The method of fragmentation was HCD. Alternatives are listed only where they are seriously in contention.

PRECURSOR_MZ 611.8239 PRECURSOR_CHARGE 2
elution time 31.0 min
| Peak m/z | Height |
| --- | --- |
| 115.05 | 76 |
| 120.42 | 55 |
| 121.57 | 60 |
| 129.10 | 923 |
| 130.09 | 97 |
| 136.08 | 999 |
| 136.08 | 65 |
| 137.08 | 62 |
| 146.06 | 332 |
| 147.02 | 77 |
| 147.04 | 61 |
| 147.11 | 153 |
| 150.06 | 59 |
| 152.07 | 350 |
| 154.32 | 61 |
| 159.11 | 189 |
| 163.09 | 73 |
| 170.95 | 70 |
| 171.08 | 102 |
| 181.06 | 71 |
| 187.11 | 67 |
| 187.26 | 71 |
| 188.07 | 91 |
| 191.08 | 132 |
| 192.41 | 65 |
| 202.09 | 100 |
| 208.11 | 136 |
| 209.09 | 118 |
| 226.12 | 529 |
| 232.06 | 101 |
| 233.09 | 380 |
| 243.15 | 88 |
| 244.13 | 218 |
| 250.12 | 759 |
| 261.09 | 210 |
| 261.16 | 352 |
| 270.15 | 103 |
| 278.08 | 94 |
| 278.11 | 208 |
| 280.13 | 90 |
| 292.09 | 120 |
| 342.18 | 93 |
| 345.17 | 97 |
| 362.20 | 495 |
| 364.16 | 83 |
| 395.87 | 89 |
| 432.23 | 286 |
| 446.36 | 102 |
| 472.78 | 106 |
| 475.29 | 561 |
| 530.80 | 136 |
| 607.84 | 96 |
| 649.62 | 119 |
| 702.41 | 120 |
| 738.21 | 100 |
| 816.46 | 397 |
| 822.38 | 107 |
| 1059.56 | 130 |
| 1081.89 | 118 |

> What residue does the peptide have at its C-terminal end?
Residue: lysine (K).

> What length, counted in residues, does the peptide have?
10 residues long.

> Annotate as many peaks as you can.
147.11 y1, 261.16 y2, 362.20 y3, 475.29 y4, 702.41 y6, 816.46 y7, 472.78 y8²⁺, 1059.56 y9, 129.10 y1-H2O, 130.09 y1-NH3, 243.15 y2-H2O, 244.13 y2-NH3, 345.17 y3-NH3, 261.09 b2-H2O, 342.18 internal NNL, 136.08 Y immonium, 137.08 Y immonium 13C

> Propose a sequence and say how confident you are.
YDKNNLLTNK
Certainty: almost certain, 99%
Other contenders: none

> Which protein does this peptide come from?
Guanine deaminase (GDA, Q9Y2T3), residues 265 to 274.

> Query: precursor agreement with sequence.
The computed m/z is 611.8250; the error is therefore -1.7 ppm.

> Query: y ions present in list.
y1, y2, y3, y4, y6, y7, y8 and y9.